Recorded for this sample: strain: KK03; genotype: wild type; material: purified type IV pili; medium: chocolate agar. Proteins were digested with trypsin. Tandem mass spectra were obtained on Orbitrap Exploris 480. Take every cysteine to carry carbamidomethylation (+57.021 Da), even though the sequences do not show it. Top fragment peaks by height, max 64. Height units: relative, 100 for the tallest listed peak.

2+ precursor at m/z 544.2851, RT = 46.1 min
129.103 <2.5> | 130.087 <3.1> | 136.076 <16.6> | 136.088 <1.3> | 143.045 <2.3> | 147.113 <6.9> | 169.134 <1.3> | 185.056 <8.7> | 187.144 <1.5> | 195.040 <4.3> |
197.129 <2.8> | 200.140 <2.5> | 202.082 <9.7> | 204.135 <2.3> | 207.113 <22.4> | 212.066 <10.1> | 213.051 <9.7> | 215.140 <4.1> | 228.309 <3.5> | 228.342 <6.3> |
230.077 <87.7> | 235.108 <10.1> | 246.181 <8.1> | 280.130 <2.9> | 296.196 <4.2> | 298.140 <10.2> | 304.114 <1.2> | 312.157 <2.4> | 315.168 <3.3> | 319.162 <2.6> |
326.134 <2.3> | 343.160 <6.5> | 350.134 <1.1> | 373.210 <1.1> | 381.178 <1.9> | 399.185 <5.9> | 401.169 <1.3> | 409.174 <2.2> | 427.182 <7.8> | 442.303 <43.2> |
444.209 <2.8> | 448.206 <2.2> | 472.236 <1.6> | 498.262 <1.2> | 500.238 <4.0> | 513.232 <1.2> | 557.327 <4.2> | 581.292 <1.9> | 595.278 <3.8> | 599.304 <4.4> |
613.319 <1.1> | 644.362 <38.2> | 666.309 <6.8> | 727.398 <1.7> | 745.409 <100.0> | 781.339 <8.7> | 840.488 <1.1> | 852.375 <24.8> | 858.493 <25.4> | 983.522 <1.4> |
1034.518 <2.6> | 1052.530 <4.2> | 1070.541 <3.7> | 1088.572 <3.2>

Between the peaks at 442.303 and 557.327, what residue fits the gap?
Gap of 115.024 observed, consistent with residue mass 115.027 for aspartate (D).

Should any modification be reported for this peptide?
Modifications to report: none.

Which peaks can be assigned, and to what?
147.11,y1
246.18,y2
442.30,y4
557.33,y5
644.36,y6
745.41,y7
373.21,y7^2
858.49,y8
230.08,b2
343.16,b3
444.21,b4
129.10,y1-18
130.09,y1-17
727.40,y7-18
840.49,y8-18
212.07,b2-18
213.05,b2-17
326.13,b3-17
427.18,b4-17
513.23,b5-18
202.08,a2
315.17,a3
169.13,int PV-28
187.14,int IT-28
197.13,int PV
215.14,int IT
296.20,int PVV
304.11,int TSD
312.16,int DPV
399.19,int SDPV
401.17,int TSDP

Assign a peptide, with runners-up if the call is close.
  DNITSDPVVK | 99%
Further peaks fit a co-eluting peptide: AYADAFEDGK (2+), giving y2 204.14, b2 235.11, y3 319.16, y4 448.21, y6 666.31, y7 781.34, y8 852.38